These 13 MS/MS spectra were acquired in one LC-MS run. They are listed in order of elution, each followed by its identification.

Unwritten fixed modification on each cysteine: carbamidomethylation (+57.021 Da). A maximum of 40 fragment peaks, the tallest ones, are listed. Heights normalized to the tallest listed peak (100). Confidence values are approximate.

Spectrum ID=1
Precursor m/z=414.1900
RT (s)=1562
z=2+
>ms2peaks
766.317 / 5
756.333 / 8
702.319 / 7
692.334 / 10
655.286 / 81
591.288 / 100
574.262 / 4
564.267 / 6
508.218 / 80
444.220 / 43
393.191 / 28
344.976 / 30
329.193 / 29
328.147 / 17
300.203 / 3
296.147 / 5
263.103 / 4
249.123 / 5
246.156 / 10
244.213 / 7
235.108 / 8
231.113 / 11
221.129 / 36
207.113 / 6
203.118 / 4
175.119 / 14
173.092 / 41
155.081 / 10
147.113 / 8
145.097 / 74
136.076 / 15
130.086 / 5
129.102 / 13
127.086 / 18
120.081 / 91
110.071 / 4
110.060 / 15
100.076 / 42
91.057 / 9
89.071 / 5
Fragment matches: y1 +R 175.119; y2 +A 246.156; y3 +M[Oxidation] 393.191; y4 +D 508.218; y5 +F 655.286; y5 2+ 328.147; y6 +T 756.333; b2 +AT 173.092; y3-CH4SO 329.193; y4-CH4SO 444.220; y5-CH4SO 591.288; y5-CH4SO 2+ 296.147; y6-CH4SO 692.334; b2-H2O 155.081; a2 145.097; int. TF-CO 221.129; int. TF-H2O 231.113; int. FD-CO 235.108; int. TF 249.123; int. FD 263.103; imm F 120.081
Possible sequences: {"ATFDM[Oxidation]AR": "almost certain"}
Monoisotopic mass: 826.3643 Da | Error: +1.3 ppm | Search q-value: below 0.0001 | Observed mass: 826.365 Da

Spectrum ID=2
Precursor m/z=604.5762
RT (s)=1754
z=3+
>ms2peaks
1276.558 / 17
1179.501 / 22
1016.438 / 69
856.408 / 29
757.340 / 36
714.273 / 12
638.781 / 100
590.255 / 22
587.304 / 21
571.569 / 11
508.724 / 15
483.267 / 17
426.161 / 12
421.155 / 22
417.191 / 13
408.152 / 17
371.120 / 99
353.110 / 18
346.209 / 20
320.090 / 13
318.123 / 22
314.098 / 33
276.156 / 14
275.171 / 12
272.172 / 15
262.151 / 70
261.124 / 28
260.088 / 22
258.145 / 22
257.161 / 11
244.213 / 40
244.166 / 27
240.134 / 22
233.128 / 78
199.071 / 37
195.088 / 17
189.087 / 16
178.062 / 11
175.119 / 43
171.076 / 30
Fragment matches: y2 +QK 275.171; y3 +A 346.209; y4 +H 483.267; y6 +NC 757.340; y7 +V 856.408; y8 +C 1016.438; y8 2+ 508.724; y9 +Y 1179.501; y9 2+ 590.255; y10 +P 1276.558; y10 2+ 638.781; y2-H2O 257.161; y2-NH3 258.145; b2-H2O 199.071; b3-H2O 314.098; b4-H2O 371.120; a2 189.087; int. PY-CO 233.128; int. SDG 260.088; int. PY 261.124; int. DGM[Oxidation] 320.090; int. PYC 421.155
Possible sequences: {"ESDGM[Oxidation]PYCVNCHAQK": "almost certain"}
Monoisotopic mass: 1810.7073 Da | Error: -0.3 ppm | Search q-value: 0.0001 | Observed mass: 1810.707 Da

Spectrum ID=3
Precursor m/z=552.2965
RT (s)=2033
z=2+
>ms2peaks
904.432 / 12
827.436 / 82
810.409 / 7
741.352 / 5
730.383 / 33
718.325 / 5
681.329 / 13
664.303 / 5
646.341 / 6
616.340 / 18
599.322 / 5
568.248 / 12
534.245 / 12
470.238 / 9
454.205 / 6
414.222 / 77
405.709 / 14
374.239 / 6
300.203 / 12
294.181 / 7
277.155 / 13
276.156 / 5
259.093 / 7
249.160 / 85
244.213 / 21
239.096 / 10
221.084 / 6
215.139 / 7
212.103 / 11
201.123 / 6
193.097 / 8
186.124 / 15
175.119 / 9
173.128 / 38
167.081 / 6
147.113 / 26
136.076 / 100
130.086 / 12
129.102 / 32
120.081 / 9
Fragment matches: y1 +K 147.113; y3 +NI 374.239; y5 +NQ 616.340; y6 +N 730.383; y7 +P 827.436; y7 2+ 414.222; b2 +YL 277.155; y1-H2O 129.102; y1-NH3 130.086; y7-NH3 810.409; y7-NH3 2+ 405.709; b4-H2O 470.238; a2 249.160; int. PN 212.103; int. PNNQ 454.205; int. PNNQN 568.248; int. PNNQNI 681.329; imm Y 136.076
Possible sequences: {"YLPNNQNIK": "almost certain"}
Monoisotopic mass: 1102.5771 Da | Error: +1.2 ppm | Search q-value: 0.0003 | Observed mass: 1102.578 Da

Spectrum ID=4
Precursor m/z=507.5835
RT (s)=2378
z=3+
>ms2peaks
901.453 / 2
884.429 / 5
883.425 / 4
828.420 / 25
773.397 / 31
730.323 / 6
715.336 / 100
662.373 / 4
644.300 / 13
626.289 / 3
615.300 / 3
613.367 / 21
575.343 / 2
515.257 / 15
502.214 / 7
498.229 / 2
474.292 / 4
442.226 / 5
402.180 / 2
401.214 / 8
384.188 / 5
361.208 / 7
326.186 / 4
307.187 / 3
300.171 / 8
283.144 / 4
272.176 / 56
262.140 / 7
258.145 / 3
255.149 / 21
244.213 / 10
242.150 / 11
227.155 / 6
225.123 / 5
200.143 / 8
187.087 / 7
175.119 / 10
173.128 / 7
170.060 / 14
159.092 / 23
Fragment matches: y2 +DK 262.140; y3 +V 361.208; y4 +I 474.292; y5 +T 575.343; y6 +S 662.373; b2 +KE 258.145; b4 +ED 502.214; b5 +L 615.300; b6 +D 730.323; y7-H2O 773.397
Possible sequences: {"KEEDLDESTIVDK": "almost certain"}
Monoisotopic mass: 1519.7253 Da | Error: +2.2 ppm | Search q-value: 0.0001 | Observed mass: 1519.729 Da
Likely also present: WIAENPER [z=2] - y1 175.119; b2 300.171; y3 401.214; y4 515.257; y5 644.300; y6 715.336; y7 828.420

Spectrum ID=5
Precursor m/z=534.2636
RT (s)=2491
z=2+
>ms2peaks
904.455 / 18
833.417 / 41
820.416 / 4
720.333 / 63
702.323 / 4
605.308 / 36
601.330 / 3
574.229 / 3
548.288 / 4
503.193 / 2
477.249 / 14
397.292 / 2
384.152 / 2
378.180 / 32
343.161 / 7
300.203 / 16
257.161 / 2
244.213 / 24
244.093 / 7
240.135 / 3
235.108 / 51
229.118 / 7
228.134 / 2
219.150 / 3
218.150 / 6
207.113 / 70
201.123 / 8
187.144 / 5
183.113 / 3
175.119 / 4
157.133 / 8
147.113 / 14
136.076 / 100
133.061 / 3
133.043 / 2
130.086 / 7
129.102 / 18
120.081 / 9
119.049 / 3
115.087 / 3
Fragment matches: y1 +K 147.113; y2 +A 218.150; y3 +C 378.180; y4 +V 477.249; y5 +A 548.288; y6 +G 605.308; y7 +D 720.333; y8 +I 833.417; y9 +A 904.455; b2 +YA 235.108; y1-H2O 129.102; y1-NH3 130.086; y2-NH3 201.123; y7-H2O 702.323; a2 207.113; int. GAV 228.134; int. ID 229.118; int. DGA 244.093; int. DGAV 343.161; imm C(cam) 133.043; imm Y 136.076
Possible sequences: {"YAIDGAVCAK": "almost certain"}
Monoisotopic mass: 1066.5117 Da | Error: +0.9 ppm | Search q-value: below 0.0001 | Observed mass: 1066.513 Da

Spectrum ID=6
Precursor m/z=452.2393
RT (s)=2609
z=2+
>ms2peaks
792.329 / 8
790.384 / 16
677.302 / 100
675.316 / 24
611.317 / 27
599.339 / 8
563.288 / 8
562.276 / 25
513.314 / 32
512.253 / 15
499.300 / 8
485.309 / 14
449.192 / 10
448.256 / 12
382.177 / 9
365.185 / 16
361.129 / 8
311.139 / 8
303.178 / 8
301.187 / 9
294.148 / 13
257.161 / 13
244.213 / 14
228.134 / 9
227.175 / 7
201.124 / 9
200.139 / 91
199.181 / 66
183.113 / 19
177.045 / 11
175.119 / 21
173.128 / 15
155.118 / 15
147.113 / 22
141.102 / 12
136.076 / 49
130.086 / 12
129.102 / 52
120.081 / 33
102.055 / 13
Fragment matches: y1 +R 175.119; y3 +CN 449.192; y4 +I 562.276; y5 +D 677.302; y6 +I 790.384; b2 +LI 227.175; a2 199.181
Possible sequences: {"LIDICNR": "almost certain"}
Monoisotopic mass: 902.4644 Da | Error: -0.4 ppm | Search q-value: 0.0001 | Observed mass: 902.464 Da

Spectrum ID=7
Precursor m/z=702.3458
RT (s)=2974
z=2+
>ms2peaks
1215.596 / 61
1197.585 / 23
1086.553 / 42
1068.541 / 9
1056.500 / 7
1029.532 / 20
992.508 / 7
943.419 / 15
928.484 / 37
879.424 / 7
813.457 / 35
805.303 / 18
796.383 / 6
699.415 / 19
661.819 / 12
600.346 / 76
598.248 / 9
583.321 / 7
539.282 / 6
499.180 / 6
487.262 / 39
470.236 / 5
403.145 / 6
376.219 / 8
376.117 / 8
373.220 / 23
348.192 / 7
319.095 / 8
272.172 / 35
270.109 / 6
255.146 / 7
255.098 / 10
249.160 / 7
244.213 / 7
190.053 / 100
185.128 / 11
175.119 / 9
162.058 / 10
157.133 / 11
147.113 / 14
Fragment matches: y1 +K 147.113; y3 +TQ 376.219; y4 +Y 539.282; y6 +QE 796.383; y7 +M[Oxidation] 943.419; y8 +L 1056.500; b2 +LA 185.128; b3 +Y 348.192; y7-CH4SO 879.424; y8-CH4SO 992.508; a2 157.133
Possible sequences: {"LAYLM[Oxidation]QEYTQK": "highly likely"}
Monoisotopic mass: 1402.6803 Da | Error: -2.3 ppm | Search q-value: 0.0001 | Observed mass: 1402.677 Da

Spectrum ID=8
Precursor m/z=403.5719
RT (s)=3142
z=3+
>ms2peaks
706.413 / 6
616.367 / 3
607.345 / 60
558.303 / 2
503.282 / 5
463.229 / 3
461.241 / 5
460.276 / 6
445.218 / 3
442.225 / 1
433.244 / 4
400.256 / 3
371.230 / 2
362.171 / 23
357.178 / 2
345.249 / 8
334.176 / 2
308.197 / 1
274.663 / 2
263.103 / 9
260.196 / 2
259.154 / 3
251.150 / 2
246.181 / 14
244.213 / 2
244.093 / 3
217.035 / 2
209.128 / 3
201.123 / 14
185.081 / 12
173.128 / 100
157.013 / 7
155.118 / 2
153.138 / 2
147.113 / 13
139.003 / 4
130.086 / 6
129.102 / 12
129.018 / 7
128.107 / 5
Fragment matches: y1 +K 147.113; y2 +I 260.196; y4 +DQ 503.282; y5 +I 616.367; y1-H2O 129.102; y1-NH3 130.086; y3-NH3 371.230; b4-NH3 463.229
Possible sequences: {"QLHTIIDQIK": "highly likely"}
Monoisotopic mass: 1207.6925 Da | Error: +1.2 ppm | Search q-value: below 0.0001 | Observed mass: 1207.694 Da
Likely also present: TVFDVVK [z=2] - b2 201.123; y2 246.181; y3 345.249; y4 460.276; y5 607.345; y6 706.413

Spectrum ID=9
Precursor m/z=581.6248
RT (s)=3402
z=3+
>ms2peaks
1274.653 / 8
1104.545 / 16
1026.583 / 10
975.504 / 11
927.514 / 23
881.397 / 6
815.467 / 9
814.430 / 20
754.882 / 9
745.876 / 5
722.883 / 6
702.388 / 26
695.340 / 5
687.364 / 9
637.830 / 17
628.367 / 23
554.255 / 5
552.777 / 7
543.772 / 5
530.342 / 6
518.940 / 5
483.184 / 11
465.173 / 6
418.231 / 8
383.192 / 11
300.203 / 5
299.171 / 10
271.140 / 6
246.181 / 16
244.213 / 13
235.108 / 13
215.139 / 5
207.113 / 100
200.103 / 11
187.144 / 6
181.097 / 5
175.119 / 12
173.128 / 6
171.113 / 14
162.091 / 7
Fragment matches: y2 +VK 246.181; y4 +GD 418.231; y6 +PI 628.367; y8 +GE 814.430; y9 +I 927.514; y10 +V 1026.583; y14 2+ 754.882; b2 +SF 235.108; y14-H2O 2+ 745.876; a2 207.113; int. PIGD 383.192; int. EDTH 483.184
Possible sequences: {"SFEDTHVIGEPIGDVK": "highly likely"}
Monoisotopic mass: 1741.8523 Da | Error: +0.2 ppm | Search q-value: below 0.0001 | Observed mass: 1741.853 Da
Likely also present: VAQAVGIECIGDLNKR [z=3] - b2 171.113; y1 175.119; b3 299.171; y4 530.342; y6 702.388; y8 975.504; y9 1104.545; y11 1274.653

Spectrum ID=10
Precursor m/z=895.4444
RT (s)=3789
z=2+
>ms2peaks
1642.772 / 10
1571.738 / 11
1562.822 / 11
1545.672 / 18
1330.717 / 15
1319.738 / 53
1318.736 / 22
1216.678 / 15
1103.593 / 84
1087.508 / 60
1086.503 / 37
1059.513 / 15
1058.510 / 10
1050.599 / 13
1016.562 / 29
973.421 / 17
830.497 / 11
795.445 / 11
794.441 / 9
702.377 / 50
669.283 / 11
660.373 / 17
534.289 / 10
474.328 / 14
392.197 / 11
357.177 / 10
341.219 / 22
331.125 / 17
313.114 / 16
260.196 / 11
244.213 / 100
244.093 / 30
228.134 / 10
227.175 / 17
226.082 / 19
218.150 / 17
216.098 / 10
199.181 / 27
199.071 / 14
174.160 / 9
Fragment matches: y2 +IK 260.196; y4 +TI 474.328; y7 +NIE 830.497; y9 +GE 1016.562; y10 +S 1103.593; y11 +I 1216.678; y12 +N 1330.717; b2 +EN 244.093; b3 +S 331.125; b2-H2O 226.082; b3-H2O 313.114; b6-H2O 669.283; a2 216.098; int. ENI 357.177
Possible sequences: {"ENSENISGENIETIIK": "almost certain"}
Monoisotopic mass: 1788.8741 Da | Error: +0.1 ppm | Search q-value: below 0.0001 | Observed mass: 1788.874 Da

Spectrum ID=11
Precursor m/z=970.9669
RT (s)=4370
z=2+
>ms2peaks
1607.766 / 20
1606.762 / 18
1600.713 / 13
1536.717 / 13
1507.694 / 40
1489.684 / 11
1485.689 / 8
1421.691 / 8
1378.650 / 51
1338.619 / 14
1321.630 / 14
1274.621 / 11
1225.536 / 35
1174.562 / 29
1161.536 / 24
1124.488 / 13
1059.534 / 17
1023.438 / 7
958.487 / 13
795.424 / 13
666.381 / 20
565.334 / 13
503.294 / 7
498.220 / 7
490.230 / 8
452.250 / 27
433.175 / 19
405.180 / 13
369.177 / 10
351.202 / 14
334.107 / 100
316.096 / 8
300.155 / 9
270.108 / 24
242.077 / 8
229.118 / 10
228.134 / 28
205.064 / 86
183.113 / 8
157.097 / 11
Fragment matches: y4 503.294; y8 1023.438; y9 +T 1124.488; y10 +T 1225.536; y11 +I 1338.619; y12 +F 1485.689; y13 +D 1600.713; b2 +GV 157.097; b3 +A 228.134; y10-CH4SO 1161.536; y11-CH4SO 1274.621; y12-CH4SO 1421.691; y13-CH4SO 1536.717
Possible sequences: {"GVAIDFITTEEM[Oxidation]DTINR": "almost certain"}
Monoisotopic mass: 1939.9197 Da | Error: -0.2 ppm | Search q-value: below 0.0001 | Observed mass: 1939.919 Da
Likely also present: M[Oxidation]GEVEGFDTYETLTGFK [z=2] - b2 205.064; b3 334.107; y3 351.202; b4 433.175; y4 452.250; y5 565.334; y6 666.381; y7 795.424; y8 958.487; y9 1059.534; y10 1174.562; y11 1321.630; y12 1378.650; y13 1507.694; y14 1606.762

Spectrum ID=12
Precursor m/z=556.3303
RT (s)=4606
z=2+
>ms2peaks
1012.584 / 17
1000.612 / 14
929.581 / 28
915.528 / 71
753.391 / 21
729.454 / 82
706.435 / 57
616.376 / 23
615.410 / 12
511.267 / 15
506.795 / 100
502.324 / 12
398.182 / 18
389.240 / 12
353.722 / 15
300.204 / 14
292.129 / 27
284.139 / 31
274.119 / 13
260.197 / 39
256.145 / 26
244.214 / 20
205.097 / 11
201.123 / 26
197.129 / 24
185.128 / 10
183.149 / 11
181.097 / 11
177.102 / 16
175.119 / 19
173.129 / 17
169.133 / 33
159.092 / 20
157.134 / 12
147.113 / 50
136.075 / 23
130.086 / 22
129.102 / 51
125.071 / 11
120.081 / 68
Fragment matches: y1 +K 147.113; y2 +I 260.197; y3 +E 389.240; y4 +L 502.324; y5 +L 615.410; y6 +N 729.454; y7 +W 915.528; y8 +P 1012.584; y8 2+ 506.795; b2 +VP 197.129; y1-H2O 129.102; y1-NH3 130.086; a2 169.133; int. PW-CO 256.145; int. PW 284.139; int. PWN 398.182; int. PWNL 511.267; int. PWNLLE 753.391; imm W 159.092
Possible sequences: {"VPWNLLEIK": "almost certain"}
Monoisotopic mass: 1110.6437 Da | Error: +2.1 ppm | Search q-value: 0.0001 | Observed mass: 1110.646 Da

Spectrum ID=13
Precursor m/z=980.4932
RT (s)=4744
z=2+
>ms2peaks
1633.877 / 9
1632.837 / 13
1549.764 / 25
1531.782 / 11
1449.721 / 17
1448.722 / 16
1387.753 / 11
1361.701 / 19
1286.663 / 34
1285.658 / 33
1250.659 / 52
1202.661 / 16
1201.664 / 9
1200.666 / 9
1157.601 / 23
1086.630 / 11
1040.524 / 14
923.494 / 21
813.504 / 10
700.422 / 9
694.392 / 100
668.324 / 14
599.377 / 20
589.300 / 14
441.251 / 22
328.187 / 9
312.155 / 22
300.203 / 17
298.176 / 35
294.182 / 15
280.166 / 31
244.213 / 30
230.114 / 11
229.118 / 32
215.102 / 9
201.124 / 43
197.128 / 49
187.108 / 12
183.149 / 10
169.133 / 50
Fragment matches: y2 +FK 294.182; y3 +F 441.251; y6 +PGV 694.392; y8 +TQ 923.494; y10 +SF 1157.601; y12 +GA 1285.658; y13 +Y 1448.722; y14 +T 1549.764; b2 +DV 215.102; b3 +P 312.155; a2 187.108; int. PVT-H2O 280.166; int. PVT 298.176; int. PVTYGA 589.300; y12 M+1 1286.663; y13 M+1 1449.721
Possible sequences: {"DVPVTYGASFTQPGVFFK": "almost certain"}
Monoisotopic mass: 1958.9778 Da | Error: -3.0 ppm | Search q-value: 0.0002 | Observed mass: 1958.972 Da

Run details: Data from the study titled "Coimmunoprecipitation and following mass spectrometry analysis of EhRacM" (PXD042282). This one is from Entamoeba histolytica HM-1:IMSS. Sample details: strain: HM-1:IMSS; material: trophozoites; genotype: HA-EhRacM overexpression; treatment: DSP crosslinking; medium: BIS medium; extract: anti-HA co-immunoprecipitation eluate. The sample was digested using trypsin. Spectra from Orbitrap Fusion Lumos.